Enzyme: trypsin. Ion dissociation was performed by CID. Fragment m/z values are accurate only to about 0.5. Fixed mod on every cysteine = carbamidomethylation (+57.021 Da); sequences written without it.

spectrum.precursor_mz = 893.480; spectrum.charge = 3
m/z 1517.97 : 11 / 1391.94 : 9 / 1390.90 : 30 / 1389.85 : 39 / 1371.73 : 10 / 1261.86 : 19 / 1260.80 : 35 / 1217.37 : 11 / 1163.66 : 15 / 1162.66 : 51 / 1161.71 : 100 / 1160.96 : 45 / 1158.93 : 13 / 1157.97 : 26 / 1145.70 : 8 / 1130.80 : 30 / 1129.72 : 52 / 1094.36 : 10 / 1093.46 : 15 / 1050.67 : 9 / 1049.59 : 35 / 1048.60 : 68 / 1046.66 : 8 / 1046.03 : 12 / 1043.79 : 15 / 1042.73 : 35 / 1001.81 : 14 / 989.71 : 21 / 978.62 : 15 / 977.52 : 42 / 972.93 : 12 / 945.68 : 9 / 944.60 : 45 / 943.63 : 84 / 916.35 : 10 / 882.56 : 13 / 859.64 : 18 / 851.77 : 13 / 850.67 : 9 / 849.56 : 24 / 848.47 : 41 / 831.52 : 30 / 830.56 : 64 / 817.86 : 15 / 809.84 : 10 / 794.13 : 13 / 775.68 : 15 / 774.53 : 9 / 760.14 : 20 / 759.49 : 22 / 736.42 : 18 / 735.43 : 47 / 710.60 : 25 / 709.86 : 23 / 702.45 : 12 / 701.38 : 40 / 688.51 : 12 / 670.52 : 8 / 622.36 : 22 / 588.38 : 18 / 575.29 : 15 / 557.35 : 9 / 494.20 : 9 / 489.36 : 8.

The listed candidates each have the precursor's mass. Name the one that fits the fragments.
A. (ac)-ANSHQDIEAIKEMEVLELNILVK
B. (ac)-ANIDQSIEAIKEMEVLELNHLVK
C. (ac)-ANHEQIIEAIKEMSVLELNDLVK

(ac)-ANHEQIIEAIKEMSVLELNDLVK, candidate C.

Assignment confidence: 90%
What each peak is:
b(8)^2+: 489.36
b(4): 494.20
y(5): 588.38
b(5): 622.36
y(6): 701.38
y(6) iso1: 702.45
b(12)^2+: 709.86
b(6): 735.43
b(6) iso1: 736.42
y(13)^2+: 759.49
b(13)^2+: 775.68
y(7): 830.56
b(7): 848.47
b(7) iso1: 849.56
y(15)^2+: 851.77
b(15)-18^2+: 859.64
y(16)^2+ or b(16)-18^2+: 916.35
y(8): 943.63
y(8) iso1: 944.60
y(17)^2+: 972.93
b(8): 977.52
b(8) iso1: 978.62
b(17)^2+: 989.71
y(9): 1042.73
y(9) iso1: 1043.79
b(18)^2+: 1046.03
b(9): 1048.60
b(9) iso1: 1049.59
y(19)^2+: 1093.46
y(10): 1129.72
y(10) iso1: 1130.80
y(20)^2+: 1157.97
b(20)^2+: 1160.96
b(10): 1161.71
b(10) iso1: 1162.66
b(21)^2+ or y(21)-18^2+: 1217.37
y(11): 1260.80
y(11) iso1: 1261.86
y(12): 1389.85
y(12) iso1: 1390.90
y(13): 1517.97